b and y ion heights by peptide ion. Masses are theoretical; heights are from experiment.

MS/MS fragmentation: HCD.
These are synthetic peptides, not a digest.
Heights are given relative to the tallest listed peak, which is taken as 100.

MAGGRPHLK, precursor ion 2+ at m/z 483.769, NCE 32
147.113 (34) "y1"
203.085 (32) "b2"
260.197 (20) "y2"
354.174 (30) "b7^2+"
382.730 (8) "y7^2+"
410.716 (11) "b8^2+"
418.248 (36) "y8^2+"
473.229 (14) "b5"
494.309 (11) "y4"
707.341 (53) "b7"
764.453 (100) "y7"
820.425 (29) "b8"
835.490 (97) "y8"

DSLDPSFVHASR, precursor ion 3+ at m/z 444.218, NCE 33
175.119 (12) "y1"
203.066 (27) "b2"
235.627 (18) "y4^2+"
262.151 (8) "y2"
285.161 (8) "y5^2+"
316.150 (5) "b3"
333.188 (30) "y3"
358.696 (14) "y6^2+"
402.212 (28) "y7^2+"
431.177 (2) "b4"
450.738 (100) "y8^2+"
470.247 (80) "y4"
508.251 (10) "y9^2+"
569.315 (48) "y5"
716.384 (38) "y6"
803.416 (48) "y7"
900.469 (14) "y8"

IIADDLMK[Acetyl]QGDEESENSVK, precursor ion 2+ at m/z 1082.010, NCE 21
147.113 (6) "y1"
227.175 (6) "b2"
298.213 (5) "b3"
333.213 (9) "y3"
447.256 (8) "y4"
528.266 (27) "b5"
641.350 (21) "b6"
663.331 (28) "y6"
772.391 (29) "b7"
792.373 (8) "y7"
933.407 (8) "y16^2+"
942.496 (39) "b8"
968.926 (50) "y17^2+"
1036.443 (7) "y9"
1070.555 (49) "b9"
1093.464 (100) "y10"
1221.523 (70) "y11"
1391.629 (66) "y12"
1500.689 (9) "b13"
1522.669 (27) "y13"

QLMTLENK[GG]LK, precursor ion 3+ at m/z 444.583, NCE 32
147.113 (66) "y1"
242.150 (43) "b2"
260.197 (65) "y2"
373.190 (18) "b3"
474.238 (27) "b4"
480.280 (5) "y7^2+"
502.335 (55) "y3"
616.378 (100) "y4"
745.420 (95) "y5"
830.408 (6) "b7"
858.504 (24) "y6"
959.552 (20) "y7"

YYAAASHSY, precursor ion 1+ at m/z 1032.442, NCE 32
269.113 (6) "y2"
327.134 (25) "b2"
398.171 (41) "b3"
406.172 (100) "y3"
469.208 (20) "b4"
493.204 (52) "y4"
540.245 (11) "b5"
564.241 (32) "y5"
627.277 (10) "b6"
635.278 (26) "y6"
706.315 (25) "y7"
764.336 (29) "b7"
851.368 (40) "b8"
869.379 (13) "y8"

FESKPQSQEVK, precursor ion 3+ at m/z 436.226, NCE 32
147.113 (26) "y1"
246.181 (21) "y2"
277.118 (11) "b2"
375.224 (2) "y3"
408.217 (28) "y7^2+"
466.727 (1) "b8^2+"
472.264 (10) "y8^2+"
503.282 (2) "y4"
515.780 (15) "y9^2+"
580.301 (13) "y10^2+"
590.314 (18) "y5"
718.373 (8) "y6"
815.426 (100) "y7"

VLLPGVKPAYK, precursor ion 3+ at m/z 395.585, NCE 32
147.113 (15) "y1"
213.160 (19) "b2"
239.637 (1) "y4^2+"
310.176 (11) "y2"
381.213 (3) "y3"
381.729 (6) "y7^2+"
430.255 (100) "y8^2+"
478.266 (37) "y4"
486.797 (6) "y9^2+"
606.361 (9) "y5"
705.429 (4) "y6"
762.451 (19) "y7"
859.504 (16) "y8"

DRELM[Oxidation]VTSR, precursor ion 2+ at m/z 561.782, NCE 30
175.119 (15) "y1"
262.151 (4) "y2"
272.135 (4) "b2"
331.152 (3) "b5^2+"
363.199 (6) "y3"
401.178 (4) "b3"
431.210 (1) "b7^2+"
462.267 (5) "y4"
504.269 (100) "y8^2+"
514.262 (2) "b4"
609.302 (4) "y5"
661.297 (3) "b5"
722.387 (7) "y6"
760.366 (9) "b6"
851.429 (8) "y7"
861.413 (5) "b7"
948.445 (6) "b8"

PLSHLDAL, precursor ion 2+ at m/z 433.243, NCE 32
132.102 (27) "y1"
203.139 (11) "y2"
211.144 (14) "b2"
218.121 (5) "b4^2+"
274.663 (3) "b5^2+"
298.176 (3) "b3"
332.177 (100) "b6^2+"
367.695 (9) "b7^2+"
435.235 (21) "b4"
548.319 (6) "b5"
568.309 (4) "y5"
655.341 (6) "y6"
663.346 (15) "b6"
734.383 (7) "b7"
768.425 (6) "y7"

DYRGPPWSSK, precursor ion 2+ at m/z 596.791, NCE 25
147.113 (6) "y1"
234.145 (9) "y2"
321.177 (7) "y3"
343.666 (2) "b6^2+"
435.199 (3) "b3"
436.706 (1) "b7^2+"
457.746 (1) "y8^2+"
480.222 (1) "b8^2+"
492.220 (2) "b4"
539.277 (100) "y9^2+"
701.362 (2) "y6"
758.383 (3) "y7"
872.405 (7) "b7"
959.437 (7) "b8"
1046.469 (6) "b9"

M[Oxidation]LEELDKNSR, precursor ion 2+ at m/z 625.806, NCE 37
175.119 (13) "y1"
261.127 (41) "b2"
262.151 (10) "y2"
310.162 (2) "y5^2+"
366.704 (6) "y6^2+"
376.194 (21) "y3"
390.169 (25) "b3"
431.225 (6) "y7^2+"
495.746 (14) "y8^2+"
504.289 (84) "y4"
519.212 (7) "b4"
552.288 (13) "y9^2+"
619.316 (54) "y5"
732.400 (58) "y6"
861.442 (74) "y7"
990.485 (100) "y8"
1103.569 (16) "y9"

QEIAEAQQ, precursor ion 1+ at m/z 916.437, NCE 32
147.076 (26) "y1"
258.108 (100) "b2"
275.135 (22) "y2"
346.172 (17) "y3"
371.193 (57) "b3"
442.230 (23) "b4"
571.272 (14) "b5"
642.309 (13) "b6"

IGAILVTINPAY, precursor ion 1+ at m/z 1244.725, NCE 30
171.113 (4) "b2"
242.150 (40) "b3"
253.118 (4) "y2"
350.171 (51) "y3"
355.234 (100) "b4"
464.214 (17) "y4"
468.318 (49) "b5"
567.386 (27) "b6"
668.434 (27) "b7"
781.518 (5) "b8"
895.561 (8) "b9"

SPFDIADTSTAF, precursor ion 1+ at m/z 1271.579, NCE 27
166.086 (1) "y1"
185.092 (6) "b2"
237.123 (2) "y2"
332.160 (11) "b3"
338.171 (2) "y3"
425.203 (2) "y4"
447.187 (100) "b4"
526.251 (4) "y5"
560.271 (85) "b5"
631.309 (66) "b6"
641.278 (4) "y6"
712.315 (9) "y7"
746.336 (76) "b7"
825.399 (4) "y8"
847.383 (57) "b8"
934.415 (19) "b9"
1035.463 (12) "b10"
1106.500 (21) "b11"
1184.547 (2) "y11"